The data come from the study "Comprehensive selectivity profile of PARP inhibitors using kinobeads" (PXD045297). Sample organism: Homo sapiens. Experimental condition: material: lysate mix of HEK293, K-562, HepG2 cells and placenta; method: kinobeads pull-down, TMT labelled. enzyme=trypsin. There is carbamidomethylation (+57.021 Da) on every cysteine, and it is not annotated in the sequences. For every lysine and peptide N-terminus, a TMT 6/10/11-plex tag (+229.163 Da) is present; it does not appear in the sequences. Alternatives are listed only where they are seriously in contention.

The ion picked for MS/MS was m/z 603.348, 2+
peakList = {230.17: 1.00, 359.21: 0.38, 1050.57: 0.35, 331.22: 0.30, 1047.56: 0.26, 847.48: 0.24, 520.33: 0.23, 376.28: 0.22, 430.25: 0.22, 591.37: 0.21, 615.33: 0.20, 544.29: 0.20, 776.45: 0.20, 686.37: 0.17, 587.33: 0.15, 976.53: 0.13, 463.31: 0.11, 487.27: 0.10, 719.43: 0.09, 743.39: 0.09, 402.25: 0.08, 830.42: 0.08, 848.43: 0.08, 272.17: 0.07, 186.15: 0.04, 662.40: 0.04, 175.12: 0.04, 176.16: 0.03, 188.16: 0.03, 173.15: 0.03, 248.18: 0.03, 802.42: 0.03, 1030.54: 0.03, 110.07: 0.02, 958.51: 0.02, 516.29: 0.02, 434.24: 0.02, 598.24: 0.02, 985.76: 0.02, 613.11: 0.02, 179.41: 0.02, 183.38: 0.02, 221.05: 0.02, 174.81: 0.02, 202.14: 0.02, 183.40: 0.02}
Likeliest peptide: EAGGAAGSK
Reliability: 0.99
PTMs: only the fixed ones
Molecular formula: C45[13C]8H90N12[15N]2O17
Calculated mass: 1204.6817 Da
Explained intensity: 76%
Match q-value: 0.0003
Protein match: Dermokine (DMKN, Q6E0U4)
Residues: 58-66
Taxon: Homo sapiens
Measured neutral mass: 1204.681 Da
Explained peaks:
intact tag: 230.17
b1: 359.21
a1: 331.22
y8: 847.48
y3: 520.33
y1: 376.28
b2: 430.25
y4: 591.37
b5: 615.33
b4: 544.29
y7: 776.45
b6: 686.37
a5: 587.33
y2: 463.31
b3: 487.27
y6: 719.43
b7: 743.39
a2: 402.25
b8: 830.42
y5: 662.40
a8: 802.42